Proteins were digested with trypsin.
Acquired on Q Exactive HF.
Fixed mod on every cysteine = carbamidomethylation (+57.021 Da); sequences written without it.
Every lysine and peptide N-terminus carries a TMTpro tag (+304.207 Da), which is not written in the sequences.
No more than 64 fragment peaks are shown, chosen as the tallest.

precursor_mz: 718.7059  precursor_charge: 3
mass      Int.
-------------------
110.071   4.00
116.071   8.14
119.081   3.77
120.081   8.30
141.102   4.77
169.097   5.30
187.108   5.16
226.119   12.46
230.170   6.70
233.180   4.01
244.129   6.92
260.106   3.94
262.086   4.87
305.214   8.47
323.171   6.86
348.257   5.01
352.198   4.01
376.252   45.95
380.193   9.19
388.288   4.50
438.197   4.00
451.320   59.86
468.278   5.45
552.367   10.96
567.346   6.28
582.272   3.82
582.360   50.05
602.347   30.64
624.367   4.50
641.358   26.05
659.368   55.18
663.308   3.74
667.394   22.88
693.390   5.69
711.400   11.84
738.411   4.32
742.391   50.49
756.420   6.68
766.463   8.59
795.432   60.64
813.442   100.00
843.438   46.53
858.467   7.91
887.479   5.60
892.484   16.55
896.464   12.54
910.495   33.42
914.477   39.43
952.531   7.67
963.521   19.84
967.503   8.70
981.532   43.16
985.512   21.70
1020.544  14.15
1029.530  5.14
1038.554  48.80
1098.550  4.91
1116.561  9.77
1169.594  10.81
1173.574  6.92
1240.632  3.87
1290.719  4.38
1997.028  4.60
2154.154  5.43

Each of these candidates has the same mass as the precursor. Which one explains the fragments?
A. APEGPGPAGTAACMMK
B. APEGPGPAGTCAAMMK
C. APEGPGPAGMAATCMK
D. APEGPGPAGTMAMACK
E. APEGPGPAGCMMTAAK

C, that is, APEGPGPAGMAATCMK. Ion matches (b and y): 12 for A, 12 for B, 18 for C, 11 for D and 11 for E.

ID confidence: 0.99
Marked peaks: 141.102: int. PA-CO, 169.097: int. PA, 226.119: int. GPA, 244.129: int. AAT, 260.106: int. AGM, 262.086: int. TC, 305.214: intact tag, 323.171: int. PGPA, 348.257: a1, 376.252: b1, 380.193: int. PGPAG, 438.197: int. PEGPG, 451.320: y1, 582.360: y2, 602.347: b3, 641.358: b4-H2O, 659.368: b4, 738.411: b5-H2O, 742.391: y3, 756.420: b5, 795.432: b6-H2O, 813.442: b6, 843.438: y4, 892.484: b7-H2O, 896.464: y5-H2O, 910.495: b7, 914.477: y5, 963.521: b8-H2O, 967.503: y6-H2O, 981.532: b8, 985.512: y6, 1020.544: b9-H2O, 1038.554: b9, 1098.550: y7-H2O, 1116.561: y7, 1169.594: b10, 1173.574: y8, 1240.632: b11